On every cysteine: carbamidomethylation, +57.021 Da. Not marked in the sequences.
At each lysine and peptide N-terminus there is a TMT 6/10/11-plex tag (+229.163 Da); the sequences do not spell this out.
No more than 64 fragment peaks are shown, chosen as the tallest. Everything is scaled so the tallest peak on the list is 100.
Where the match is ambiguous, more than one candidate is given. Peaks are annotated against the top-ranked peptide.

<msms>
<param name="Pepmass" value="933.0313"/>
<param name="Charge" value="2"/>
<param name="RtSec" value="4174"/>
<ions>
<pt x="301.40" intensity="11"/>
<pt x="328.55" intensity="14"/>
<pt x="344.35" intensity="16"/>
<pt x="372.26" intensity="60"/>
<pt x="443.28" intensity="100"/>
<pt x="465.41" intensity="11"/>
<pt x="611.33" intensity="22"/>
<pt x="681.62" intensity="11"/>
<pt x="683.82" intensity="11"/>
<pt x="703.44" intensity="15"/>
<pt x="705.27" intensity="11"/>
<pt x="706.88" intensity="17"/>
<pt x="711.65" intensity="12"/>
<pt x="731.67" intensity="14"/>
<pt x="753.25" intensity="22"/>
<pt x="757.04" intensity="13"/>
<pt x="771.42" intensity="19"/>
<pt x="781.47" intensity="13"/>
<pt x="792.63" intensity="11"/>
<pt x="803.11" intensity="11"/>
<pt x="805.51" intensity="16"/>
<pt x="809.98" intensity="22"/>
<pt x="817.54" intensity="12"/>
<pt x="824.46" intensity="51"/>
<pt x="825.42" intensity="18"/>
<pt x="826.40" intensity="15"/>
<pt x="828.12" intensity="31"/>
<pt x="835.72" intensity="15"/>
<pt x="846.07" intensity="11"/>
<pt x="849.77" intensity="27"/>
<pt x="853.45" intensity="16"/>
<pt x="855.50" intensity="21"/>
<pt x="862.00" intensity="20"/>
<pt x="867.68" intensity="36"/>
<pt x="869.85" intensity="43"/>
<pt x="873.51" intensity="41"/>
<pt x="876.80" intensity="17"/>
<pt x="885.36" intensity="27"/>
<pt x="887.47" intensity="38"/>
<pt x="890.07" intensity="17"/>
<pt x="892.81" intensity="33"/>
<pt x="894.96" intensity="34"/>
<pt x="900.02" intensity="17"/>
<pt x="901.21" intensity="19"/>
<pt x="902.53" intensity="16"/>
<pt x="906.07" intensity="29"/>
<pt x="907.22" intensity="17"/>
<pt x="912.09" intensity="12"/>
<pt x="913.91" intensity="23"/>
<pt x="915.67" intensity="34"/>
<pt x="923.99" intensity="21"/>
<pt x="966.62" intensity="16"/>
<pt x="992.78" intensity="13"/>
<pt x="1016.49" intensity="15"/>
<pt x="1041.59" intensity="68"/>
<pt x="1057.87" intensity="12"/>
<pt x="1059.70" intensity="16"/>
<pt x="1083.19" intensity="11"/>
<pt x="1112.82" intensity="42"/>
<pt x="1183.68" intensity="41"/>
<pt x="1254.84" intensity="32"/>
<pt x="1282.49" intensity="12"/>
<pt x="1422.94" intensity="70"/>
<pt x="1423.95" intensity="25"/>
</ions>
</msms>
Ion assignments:
705.27	y4
873.51	y6 +PA
1041.59	y8 +PA
1112.82	y9 +A
1183.68	y10 +A
1254.84	y11 +A
1422.94	y13 +PA
372.26	b2 +AA
443.28	b3 +A
611.33	b5 +PA
824.46	b8 +AAA
855.50	y6-H2O
344.35	a2
923.99	precursor-H2O 2+
825.42	b8 iso1
1423.95	y13 iso1
Match: AAAPAAAAPAPAAEEK
Assignment confidence: 0.99
Alternative assignments: none
Modified residues: only the fixed ones; Formula: C77[13C]8H139N19[15N]2O25; Precursor error: +1.1 ppm; Explained intensity: 42%; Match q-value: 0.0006; Taxon: Paratrimastix pyriformis; Precursor neutral mass: 1864.048 Da; Termini: one end was not made by the enzyme

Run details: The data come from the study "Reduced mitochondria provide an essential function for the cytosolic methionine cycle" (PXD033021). The sample was taken from Paratrimastix pyriformis. Recorded for this sample: material: cells; tmt channels: differential centrifugation subcellular fractions (LOPIT). The peptides result from digestion with trypsin. Fragmentation was carried out by CID, with Orbitrap Fusion as the instrument. Fragment tolerance: 0.5 m/z.